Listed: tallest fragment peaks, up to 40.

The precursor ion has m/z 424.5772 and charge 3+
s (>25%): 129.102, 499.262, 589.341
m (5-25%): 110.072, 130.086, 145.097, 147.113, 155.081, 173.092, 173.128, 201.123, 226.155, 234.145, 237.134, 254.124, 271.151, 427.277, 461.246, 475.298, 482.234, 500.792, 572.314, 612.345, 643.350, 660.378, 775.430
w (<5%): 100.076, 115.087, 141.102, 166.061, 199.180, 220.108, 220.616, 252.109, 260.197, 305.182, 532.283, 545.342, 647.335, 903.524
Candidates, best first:
#1 NRIDIANTRAK - almost certain, 99%
Theoretical neutral mass: 1270.7106 Da
Precursor error: -0.6 ppm
Explained intensity: 65%
Backbone bonds with an ion: 6 of 10
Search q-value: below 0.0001
Species: Mus musculus
Measured neutral mass: 1270.710 Da
Order not fixed by the main ion series: N1-R2, I3-D4, T8-A10
Ion assignments:
| m/z | ion |
|---|---|
| 147.113 | y1 |
| 475.298 | y4 |
| 589.341 | y5 |
| 660.378 | y6 |
| 271.151 | b2 |
| 499.262 | b4 |
| 612.345 | b5 |
| 129.102 | y1-H2O |
| 130.086 | y1-NH3 |
| 201.123 | y2-NH3 |
| 572.314 | y5-NH3 |
| 643.350 | y6-NH3 |
| 254.124 | b2-NH3 |
| 482.234 | b4-NH3 |

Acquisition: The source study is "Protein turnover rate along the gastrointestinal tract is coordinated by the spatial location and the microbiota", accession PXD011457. Source organism: Mus musculus. Sample conditions: fraction: SAX fraction pH 11. Proteins were subjected to digestion with trypsin. Ions fragmented via HCD.